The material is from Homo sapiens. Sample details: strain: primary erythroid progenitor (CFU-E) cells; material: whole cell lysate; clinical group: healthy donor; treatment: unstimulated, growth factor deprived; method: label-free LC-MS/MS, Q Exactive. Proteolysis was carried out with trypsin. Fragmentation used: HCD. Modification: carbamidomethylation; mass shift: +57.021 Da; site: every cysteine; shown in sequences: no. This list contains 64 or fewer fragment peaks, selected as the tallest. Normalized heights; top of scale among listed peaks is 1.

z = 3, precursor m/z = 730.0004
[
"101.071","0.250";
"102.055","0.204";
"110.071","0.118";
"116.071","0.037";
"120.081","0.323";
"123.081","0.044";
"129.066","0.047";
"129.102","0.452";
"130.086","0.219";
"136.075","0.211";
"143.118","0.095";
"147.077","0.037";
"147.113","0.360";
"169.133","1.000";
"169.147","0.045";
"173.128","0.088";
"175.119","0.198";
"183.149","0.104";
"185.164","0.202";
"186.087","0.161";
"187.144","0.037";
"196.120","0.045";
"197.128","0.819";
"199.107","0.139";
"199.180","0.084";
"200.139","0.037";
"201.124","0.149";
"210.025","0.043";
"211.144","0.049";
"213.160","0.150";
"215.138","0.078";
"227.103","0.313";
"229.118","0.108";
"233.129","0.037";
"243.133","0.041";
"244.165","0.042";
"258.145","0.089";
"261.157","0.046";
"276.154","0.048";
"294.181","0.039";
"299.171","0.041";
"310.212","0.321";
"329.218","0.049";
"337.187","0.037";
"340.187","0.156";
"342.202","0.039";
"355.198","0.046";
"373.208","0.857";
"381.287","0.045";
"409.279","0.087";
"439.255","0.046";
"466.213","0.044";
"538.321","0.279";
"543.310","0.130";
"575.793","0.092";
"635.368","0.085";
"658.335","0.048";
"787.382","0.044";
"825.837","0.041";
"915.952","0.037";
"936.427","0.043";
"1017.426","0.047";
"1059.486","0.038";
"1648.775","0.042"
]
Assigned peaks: y1 = 147.113 | y2 = 276.154 | y3 = 373.208 | y5 = 543.310 | y6 = 658.335 | y7 = 787.382 | y9 = 1017.426 | y14^2 = 825.837 | b2 = 197.128 | b3 = 310.212 | b4 = 409.279 | b5 = 538.321 | b6 = 635.368 | y1-H2O = 129.102 | y1-NH3 = 130.086 | y2-H2O = 258.145 | y3-H2O = 355.198 | a2 = 169.133 | a4 = 381.287 | internal-LP-CO = 183.149 | internal-VI-CO = 185.164 | internal-EP-CO = 199.107 | internal-VE-CO = 201.124 | internal-LP = 211.144 | internal-VI = 213.160 | internal-EP = 227.103 | internal-VE = 229.118 | internal-LPE = 340.187 | internal-IVE = 342.202 | internal-IVEP = 439.255 | immonium E = 102.055 | immonium F = 120.081
ID: PVIVEPMEQ[+0.9840]FDDEDGLPEK
Probability correct: 85%
Mods: deamidation on Q9; Chemical formula: C96H146N20O36S; Theoretical neutral mass: 2186.9929 Da; Mass error: -6.2 ppm; Intensity explained: 75%; Backbone bonds with an ion: 12 of 18; Species: Homo sapiens; Measured neutral mass: 2186.979 Da; Residues the ladder does not order: P1-V2, M7-F10, G15-L16